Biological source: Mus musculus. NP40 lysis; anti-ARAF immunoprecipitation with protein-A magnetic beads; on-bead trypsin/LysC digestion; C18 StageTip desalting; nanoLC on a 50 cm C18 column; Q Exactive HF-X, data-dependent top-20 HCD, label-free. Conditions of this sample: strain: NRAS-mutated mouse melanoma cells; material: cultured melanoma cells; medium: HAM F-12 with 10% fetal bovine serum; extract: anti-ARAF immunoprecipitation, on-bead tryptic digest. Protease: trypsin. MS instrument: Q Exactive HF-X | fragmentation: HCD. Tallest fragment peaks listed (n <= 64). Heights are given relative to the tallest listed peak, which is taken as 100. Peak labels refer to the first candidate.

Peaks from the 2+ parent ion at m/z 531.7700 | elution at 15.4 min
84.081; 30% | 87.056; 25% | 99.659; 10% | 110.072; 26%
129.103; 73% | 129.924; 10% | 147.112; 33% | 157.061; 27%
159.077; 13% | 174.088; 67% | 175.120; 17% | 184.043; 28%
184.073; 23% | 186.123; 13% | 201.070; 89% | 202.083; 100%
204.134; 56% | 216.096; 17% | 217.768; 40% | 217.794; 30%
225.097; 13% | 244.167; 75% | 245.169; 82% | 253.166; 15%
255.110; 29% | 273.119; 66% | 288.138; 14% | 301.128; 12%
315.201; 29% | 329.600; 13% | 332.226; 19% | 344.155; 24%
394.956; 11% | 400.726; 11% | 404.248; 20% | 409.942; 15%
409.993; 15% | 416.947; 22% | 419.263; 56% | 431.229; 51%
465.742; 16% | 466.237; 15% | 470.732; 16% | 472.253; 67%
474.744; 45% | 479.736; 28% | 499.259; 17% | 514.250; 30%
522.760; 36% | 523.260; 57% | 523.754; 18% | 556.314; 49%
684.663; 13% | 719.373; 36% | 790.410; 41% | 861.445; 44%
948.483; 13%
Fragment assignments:
b2 202.083
a2 174.088
b3 273.119
p-NH3++ 523.260
y2 204.134
y4 419.263
y8++ 431.229
y5 556.314
y9++ 474.744
y8 861.445
y7 790.410
y6 719.373
p-H2O++ 522.760
y1 147.112
imm(K-NH3) 84.081
y3-NH3 315.201
b3-H2O 255.110
imm(H) 110.072
a1 87.056
b4 344.155
b2-H2O 184.073
y3 332.226
y9-H2O++ 465.742
y9-NH3++ 466.237
SA internal 159.077
HS internal 225.097
y9 948.483
y2-H2O 186.123
YH internal 301.128
Proposed peptide: NSAAYHSKGK
Estimated probability: 0.99
Modified residues: none; Molecular formula: C45H71N15O15; Calculated monoisotopic mass: 1061.5254 Da; Precursor mass error: +0.0 ppm; Intensity explained: 56%; Bonds covered: 9 of 9; Protein match: BAR/IMD domain-containing adapter protein 2 (Baiap2, Q8BKX1); Location: 207-216; Order not shown by the fragments: none